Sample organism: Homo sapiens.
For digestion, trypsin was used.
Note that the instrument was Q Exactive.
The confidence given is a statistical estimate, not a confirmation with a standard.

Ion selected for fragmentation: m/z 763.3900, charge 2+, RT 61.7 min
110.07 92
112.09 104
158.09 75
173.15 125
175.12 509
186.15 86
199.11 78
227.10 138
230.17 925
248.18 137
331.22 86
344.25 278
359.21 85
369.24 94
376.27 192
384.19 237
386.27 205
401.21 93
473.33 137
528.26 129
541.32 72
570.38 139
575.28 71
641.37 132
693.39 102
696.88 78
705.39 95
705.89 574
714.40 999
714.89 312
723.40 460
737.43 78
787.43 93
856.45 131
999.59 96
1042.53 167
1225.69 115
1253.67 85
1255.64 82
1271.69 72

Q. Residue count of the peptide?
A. It has 10 residues.

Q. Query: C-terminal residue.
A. R, arginine.

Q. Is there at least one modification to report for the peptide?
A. Yes. Reportable: a TMT 6/10/11-plex tag on the N-terminus and phosphorylation on S3.

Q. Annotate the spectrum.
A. {"175.12": "y1", "401.21": "y3", "575.28": "y5", "787.43": "y7", "386.27": "b1", "158.09": "y1-NH3", "384.19": "y3-NH3", "856.45": "y8-H3PO4", "1042.53": "y9-H3PO4", "641.37": "b3-H3PO4", "1253.67": "b9-H3PO4", "714.40": "parent-H3PO4²⁺", "112.09": "imm. R-NH3", "230.17": "cleaved tag"}

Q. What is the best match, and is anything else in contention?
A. (tmt)-RWS(ph)IVSSPER
P(correct): 0.99